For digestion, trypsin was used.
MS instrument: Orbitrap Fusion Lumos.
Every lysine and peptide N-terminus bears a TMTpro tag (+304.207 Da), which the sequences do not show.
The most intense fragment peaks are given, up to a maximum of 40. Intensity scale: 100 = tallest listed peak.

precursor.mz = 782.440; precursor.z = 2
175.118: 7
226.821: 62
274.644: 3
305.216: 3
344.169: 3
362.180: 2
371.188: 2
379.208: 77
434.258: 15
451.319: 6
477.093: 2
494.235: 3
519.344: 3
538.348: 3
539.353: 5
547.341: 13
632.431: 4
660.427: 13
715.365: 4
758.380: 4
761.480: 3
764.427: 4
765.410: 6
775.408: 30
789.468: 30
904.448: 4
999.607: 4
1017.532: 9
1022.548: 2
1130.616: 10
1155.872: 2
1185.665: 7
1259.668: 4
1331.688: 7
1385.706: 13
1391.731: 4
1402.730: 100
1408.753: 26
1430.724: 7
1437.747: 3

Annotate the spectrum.
175.118	y1
379.208	y3
494.235	y4
775.408	y7
904.448	y8
1017.532	y9
1130.616	y10
434.258	b1
547.341	b2
660.427	b3
789.468	b4
999.607	b6
1185.665	b8
362.180	y3-NH3
758.380	y7-NH3
519.344	a2
632.431	a3
305.216	intact tag

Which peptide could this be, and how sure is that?
* ELLEPIADGFR: confident, 99%